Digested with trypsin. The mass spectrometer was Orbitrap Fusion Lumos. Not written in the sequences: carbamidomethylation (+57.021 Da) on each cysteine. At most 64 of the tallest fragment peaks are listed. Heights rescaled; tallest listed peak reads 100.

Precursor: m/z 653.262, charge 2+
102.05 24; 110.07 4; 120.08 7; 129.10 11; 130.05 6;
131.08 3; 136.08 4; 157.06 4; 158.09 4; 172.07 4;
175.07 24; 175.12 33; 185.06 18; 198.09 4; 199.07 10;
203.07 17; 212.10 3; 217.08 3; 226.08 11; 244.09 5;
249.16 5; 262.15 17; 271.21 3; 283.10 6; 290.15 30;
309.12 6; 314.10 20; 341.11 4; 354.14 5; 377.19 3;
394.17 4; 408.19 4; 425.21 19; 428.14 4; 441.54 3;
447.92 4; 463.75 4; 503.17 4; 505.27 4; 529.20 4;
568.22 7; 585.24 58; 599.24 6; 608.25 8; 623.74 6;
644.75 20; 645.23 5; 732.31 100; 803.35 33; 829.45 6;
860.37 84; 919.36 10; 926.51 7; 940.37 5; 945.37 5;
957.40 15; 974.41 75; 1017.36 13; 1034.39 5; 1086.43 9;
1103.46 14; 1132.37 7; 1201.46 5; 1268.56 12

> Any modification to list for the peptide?
The answer is no.

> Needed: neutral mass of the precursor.
1304.509 Da; that is (m/z − 1.00728) times 2.

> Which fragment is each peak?
175.12 is y1 +R, 262.15 is y2 +S, 425.21 is y3 +Y, 585.24 is y4 +C, 732.31 is y5 +F, 803.35 is y6 +A, 860.37 is y7 +G, 974.41 is y8 +N, 1103.46 is y9 +E, 203.07 is b2 +DS, 503.17 is b5 +ENG, 158.09 is y1-17, 408.19 is y3-17, 568.22 is y4-17, 1086.43 is y9-17, 185.06 is b2-18, 314.10 is b3-18, 428.14 is b4-18, 175.07 is a2, 644.75 is precursor-17^2, 172.07 is int(NG), 199.07 is int(SE-18), 217.08 is int(SE), 226.08 is int(EN-18), 244.09 is int(EN), 102.05 is imm(E), 120.08 is imm(F), 136.08 is imm(Y)

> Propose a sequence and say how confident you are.
DSENGAFCYSR
Conf.: 99%

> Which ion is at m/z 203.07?
That peak, m/z 203.07, is b2: the first 2 residues (DS), charge 1+.

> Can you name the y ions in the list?
y1, y2, y3, y4, y5, y6, y7, y8 and y9.

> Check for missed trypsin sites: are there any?
It has none.

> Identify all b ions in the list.
b2 and b5.